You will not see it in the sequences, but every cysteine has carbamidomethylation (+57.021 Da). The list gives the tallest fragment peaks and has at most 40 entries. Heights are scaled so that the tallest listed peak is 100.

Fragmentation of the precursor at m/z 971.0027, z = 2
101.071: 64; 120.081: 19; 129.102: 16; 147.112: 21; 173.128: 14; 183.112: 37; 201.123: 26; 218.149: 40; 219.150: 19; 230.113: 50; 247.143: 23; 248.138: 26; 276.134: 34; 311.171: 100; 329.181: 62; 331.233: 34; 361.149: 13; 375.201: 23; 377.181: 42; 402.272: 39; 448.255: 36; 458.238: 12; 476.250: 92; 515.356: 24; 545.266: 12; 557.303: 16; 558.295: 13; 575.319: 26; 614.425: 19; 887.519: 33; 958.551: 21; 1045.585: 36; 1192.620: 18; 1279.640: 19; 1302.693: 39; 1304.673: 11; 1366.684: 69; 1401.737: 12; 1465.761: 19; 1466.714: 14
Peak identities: 101.07 is Q immonium, 120.08 is F immonium, 129.10 is y1-18, 147.11 is y1, 173.13 is a2, 183.11 is b2-18, 201.12 is b2, 218.15 is y2, 219.15 is FV-28 internal, 230.11 is TQ internal, 247.14 is FV internal, 248.14 is QF-28 internal, 276.13 is QF internal, 311.17 is b3-18, 329.18 is b3, 331.23 is y3, 375.20 is QFV internal, 377.18 is TQF internal, 402.27 is y4, 448.26 is a4, 458.24 is b4-18, 476.25 is b4, 515.36 is y5, 557.30 is b5-18, 558.30 is b5-17, 575.32 is b5, 614.43 is y6, 887.52 is y9, 958.55 is y10, 1045.59 is y11, 1192.62 is y12, 1279.64 is y13, 1302.69 is y14-64, 1366.68 is y14, 1465.76 is y15
Assignment: VTQFVSSM(ox)SASADVLALAK (99%)
Mods: oxidation on M8 | Mass error: -0.8 ppm | Intensity explained: 95% | Order taken from the database: V1-T2, S11-D13

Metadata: The sample under study is from Homo sapiens. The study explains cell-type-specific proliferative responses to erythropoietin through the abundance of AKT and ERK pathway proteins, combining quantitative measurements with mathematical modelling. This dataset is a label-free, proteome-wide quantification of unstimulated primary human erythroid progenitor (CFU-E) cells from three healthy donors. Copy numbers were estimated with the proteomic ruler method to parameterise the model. Recorded for this sample: strain: primary erythroid progenitor (CFU-E) cells; material: whole cell lysate; clinical group: healthy donor; treatment: unstimulated, growth factor deprived; method: label-free LC-MS/MS, Q Exactive. The data were collected using HCD fragmentation.